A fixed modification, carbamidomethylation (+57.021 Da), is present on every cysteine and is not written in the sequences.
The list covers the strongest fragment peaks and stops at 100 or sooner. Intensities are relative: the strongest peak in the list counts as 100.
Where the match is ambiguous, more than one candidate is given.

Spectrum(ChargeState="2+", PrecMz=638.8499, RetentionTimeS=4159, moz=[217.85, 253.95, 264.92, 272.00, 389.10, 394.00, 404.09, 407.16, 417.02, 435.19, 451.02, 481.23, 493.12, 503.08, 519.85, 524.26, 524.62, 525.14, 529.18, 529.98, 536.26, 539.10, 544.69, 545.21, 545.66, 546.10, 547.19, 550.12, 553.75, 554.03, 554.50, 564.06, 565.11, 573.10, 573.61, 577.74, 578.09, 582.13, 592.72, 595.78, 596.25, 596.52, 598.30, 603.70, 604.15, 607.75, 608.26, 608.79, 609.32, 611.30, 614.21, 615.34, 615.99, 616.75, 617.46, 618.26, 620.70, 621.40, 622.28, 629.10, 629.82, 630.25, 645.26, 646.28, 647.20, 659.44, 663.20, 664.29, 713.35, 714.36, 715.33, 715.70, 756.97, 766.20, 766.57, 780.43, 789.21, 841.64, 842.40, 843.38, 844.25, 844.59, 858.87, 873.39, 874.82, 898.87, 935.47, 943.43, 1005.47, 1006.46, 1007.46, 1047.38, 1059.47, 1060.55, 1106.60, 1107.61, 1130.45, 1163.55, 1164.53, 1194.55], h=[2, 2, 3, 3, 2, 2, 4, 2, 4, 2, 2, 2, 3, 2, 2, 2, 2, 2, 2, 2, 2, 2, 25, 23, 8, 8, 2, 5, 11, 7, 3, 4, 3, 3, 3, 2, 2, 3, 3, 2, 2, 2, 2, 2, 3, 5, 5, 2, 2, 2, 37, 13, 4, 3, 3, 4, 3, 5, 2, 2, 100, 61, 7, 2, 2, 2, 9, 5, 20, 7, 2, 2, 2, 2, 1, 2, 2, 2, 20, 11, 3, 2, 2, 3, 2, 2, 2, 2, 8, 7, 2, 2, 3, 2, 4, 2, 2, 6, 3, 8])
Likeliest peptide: IGTYEVPIWAK
Confidence in the match: confident
Molecular formula: C62H93N13O16 | Intensity explained: 51% | Bonds covered: 8 of 10 | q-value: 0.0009
Interpreted peaks: 272.00 is b3 | 404.09 is y3 | 407.16 is a4 | 544.69 is y9-H2O++ | 553.75 is y9++ | 596.25 is y5-H2O | 614.21 is y5 | 615.34 is y5 13C | 629.82 is precursor-H2O++ | 645.26 is b6-H2O | 646.28 is b6-H2O 13C | 663.20 is b6 | 713.35 is y6 | 714.36 is y6 13C | 842.40 is y7 | 843.38 is y7 13C | 873.39 is b8 | 1005.47 is y8 | 1059.47 is b9 | 1060.55 is b9 13C | 1106.60 is y9 | 1107.61 is y9 13C | 1163.55 is y10 | 1164.53 is y10 13C

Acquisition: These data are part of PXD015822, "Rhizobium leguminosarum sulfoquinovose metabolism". Species of origin: Rhizobium cf. leguminosarum. Experimental condition: material: whole cell lysate; treatment: sulfoquinovose. The proteins underwent trypsin digestion. Peptides were fragmented with CID and the spectra were recorded on LTQ Orbitrap Elite. Fragment m/z values are accurate only to about 0.5.